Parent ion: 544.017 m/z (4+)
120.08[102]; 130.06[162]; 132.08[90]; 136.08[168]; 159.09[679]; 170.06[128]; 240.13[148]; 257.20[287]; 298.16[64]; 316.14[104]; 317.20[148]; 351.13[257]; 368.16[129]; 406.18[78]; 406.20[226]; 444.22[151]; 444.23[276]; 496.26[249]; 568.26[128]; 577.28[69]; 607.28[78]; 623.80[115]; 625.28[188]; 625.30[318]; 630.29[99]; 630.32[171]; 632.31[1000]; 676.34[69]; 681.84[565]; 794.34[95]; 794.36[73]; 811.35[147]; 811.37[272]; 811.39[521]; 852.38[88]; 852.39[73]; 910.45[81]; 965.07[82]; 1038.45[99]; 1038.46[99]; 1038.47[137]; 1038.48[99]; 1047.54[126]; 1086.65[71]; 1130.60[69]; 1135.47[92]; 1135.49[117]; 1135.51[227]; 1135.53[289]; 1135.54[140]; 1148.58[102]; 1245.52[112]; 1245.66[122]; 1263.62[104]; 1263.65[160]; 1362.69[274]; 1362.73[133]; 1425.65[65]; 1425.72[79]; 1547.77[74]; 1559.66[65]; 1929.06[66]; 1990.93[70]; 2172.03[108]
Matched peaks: y2 +WY 368.16; y3 +K 496.26; y4 +E 625.30; y5 +W 811.37; y5++ 406.20; y6 +V 910.45; b9 1047.54; b10 +T 1148.58; b11 +D 1263.62; b11++ 632.31; b12 +V 1362.69; b12++ 681.84; y4-H2O 607.28; y5-NH3 794.36; b10-H2O 1130.60; b11-NH3++ 623.80; internal WE 316.14; internal WEK 444.23; immonium Y 136.08; immonium W 159.09
Shortlist:
- KPWGRTASYTDVWEKWY - 90%
Modifications: none | Chemical formula: C104H141N25O27 | Cleavages seen: 7 of 16 | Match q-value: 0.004 | From protein: Glycosyltransferase 8 domain-containing protein 1 (GLT8D1, Q68CQ7) | Observed mass: 2172.039 Da

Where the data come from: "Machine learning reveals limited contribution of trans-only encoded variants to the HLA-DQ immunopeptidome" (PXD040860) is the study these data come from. Organism of origin: Homo sapiens. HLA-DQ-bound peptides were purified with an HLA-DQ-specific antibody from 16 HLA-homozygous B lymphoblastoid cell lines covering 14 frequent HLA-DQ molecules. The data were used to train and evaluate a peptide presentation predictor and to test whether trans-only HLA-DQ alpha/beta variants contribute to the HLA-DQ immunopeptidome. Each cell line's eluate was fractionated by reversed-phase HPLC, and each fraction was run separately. Recorded for this sample: run type: fraction series; strain: IHW09004; material: HLA-homozygous B lymphoblastoid cells; medium: RPMI with 15% fetal bovine serum and sodium pyruvate; extract: HLA-DQ-bound peptides (SPVL3 antibody affinity eluate); fraction: RP-HPLC fraction 24. Enzyme: none (no digestion step). Data acquired on TripleTOF 5600.